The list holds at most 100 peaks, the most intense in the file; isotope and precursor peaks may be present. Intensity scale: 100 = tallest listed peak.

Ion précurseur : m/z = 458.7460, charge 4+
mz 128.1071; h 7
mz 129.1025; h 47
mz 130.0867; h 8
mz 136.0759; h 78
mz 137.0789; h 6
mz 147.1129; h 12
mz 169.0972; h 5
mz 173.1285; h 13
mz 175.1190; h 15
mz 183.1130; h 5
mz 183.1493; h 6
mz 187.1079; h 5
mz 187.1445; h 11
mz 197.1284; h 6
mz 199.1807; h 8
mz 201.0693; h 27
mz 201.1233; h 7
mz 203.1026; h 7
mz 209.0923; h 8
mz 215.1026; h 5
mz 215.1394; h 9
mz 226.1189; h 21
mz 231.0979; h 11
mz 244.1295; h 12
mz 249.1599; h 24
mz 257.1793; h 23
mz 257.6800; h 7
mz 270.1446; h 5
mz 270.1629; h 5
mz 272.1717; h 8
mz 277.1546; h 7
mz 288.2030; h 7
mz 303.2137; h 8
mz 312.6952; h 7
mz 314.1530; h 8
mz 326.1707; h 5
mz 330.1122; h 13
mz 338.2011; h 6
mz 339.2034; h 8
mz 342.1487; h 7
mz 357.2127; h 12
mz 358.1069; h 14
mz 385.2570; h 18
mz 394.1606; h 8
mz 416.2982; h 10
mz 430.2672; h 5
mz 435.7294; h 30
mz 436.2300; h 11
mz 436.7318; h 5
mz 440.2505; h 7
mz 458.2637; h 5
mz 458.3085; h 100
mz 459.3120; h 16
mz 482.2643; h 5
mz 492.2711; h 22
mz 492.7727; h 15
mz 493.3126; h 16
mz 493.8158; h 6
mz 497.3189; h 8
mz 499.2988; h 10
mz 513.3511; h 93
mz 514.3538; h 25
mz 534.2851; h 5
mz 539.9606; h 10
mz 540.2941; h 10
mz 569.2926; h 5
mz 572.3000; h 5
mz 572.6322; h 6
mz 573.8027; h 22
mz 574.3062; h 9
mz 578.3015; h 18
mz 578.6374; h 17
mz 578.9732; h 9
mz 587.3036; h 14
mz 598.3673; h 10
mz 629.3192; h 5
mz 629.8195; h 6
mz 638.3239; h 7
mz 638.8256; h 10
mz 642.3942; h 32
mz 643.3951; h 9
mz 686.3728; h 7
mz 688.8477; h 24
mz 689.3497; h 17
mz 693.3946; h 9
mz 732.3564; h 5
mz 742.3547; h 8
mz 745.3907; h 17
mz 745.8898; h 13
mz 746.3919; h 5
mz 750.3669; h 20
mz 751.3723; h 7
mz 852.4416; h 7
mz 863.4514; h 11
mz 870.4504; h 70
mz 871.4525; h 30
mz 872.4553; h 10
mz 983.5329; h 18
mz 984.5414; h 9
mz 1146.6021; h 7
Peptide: VDKITEYLC(+125.05)EPLRK
Probability: 99%
Mods: N-ethylmaleimide on C9; Molecular formula: C82H134N20O25S; Intensity explained: 69%; Bond coverage: 13 of 13; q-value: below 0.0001; From protein: AP complex subunit beta (AP-1-2beta, Q24253); Organism: Drosophila melanogaster; Measured neutral mass: 1830.955 Da; Residues whose order the peaks leave open: none
Ions assigned:
y1 147.11
y2 303.21
y3 416.30
y4 513.35
y4^2 257.18
y5 642.39
y6 870.45
y6^2 435.73
y7 983.53
y7^2 492.27
y8 1146.60
y8^2 573.80
y9^2 638.32
y10^2 688.85
y11^2 745.39
y12^3 539.96
y13^3 578.30
b2 215.10
b6 686.37
y1-H2O 129.10
y1-NH3 130.09
y5-H2O^2 312.70
y6-H2O 852.44
y9-H2O^2 629.32
b3-NH3 326.17
b5-H2O^2 270.16
a2 187.11
internal-IT-CO 187.14
internal-IT-H2O 197.13
internal-TE-CO 203.10
internal-IT 215.14
internal-TE 231.10
internal-DK 244.13
internal-YL-CO 249.16
internal-YL 277.15
internal-LC(+125.05)-CO 314.15
internal-C(+125.05)E-CO 330.11
internal-LC(+125.05) 342.15
internal-DKI 357.21
internal-C(+125.05)E 358.11
internal-TEY 394.16
internal-DKIT 458.26
immonium Y 136.08
immonium Y M+1 137.08
y4^2 M+1 257.68
y6^2 M+1 436.23
y6^2 M+2 436.73
y7^2 M+1 492.77
y4 M+1 514.35
y12^3 M+1 540.29
y8^2 M+1 574.31
y13^3 M+1 578.64
y13^3 M+2 578.97
y9-H2O^2 M+1 629.82
y9^2 M+1 638.83
y5 M+1 643.40
y10^2 M+1 689.35
y11^2 M+1 745.89
y11^2 M+2 746.39
y6 M+1 871.45
y6 M+2 872.46
y7 M+1 984.54

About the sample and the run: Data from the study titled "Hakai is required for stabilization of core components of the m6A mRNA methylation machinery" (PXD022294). Organism: Drosophila melanogaster. Recorded for this sample: strain: S2R+; material: cells; genotype: control knockdown (lacZ dsRNA). enzyme=trypsin. Instrument used: Q Exactive Plus. Fragmentation used: HCD.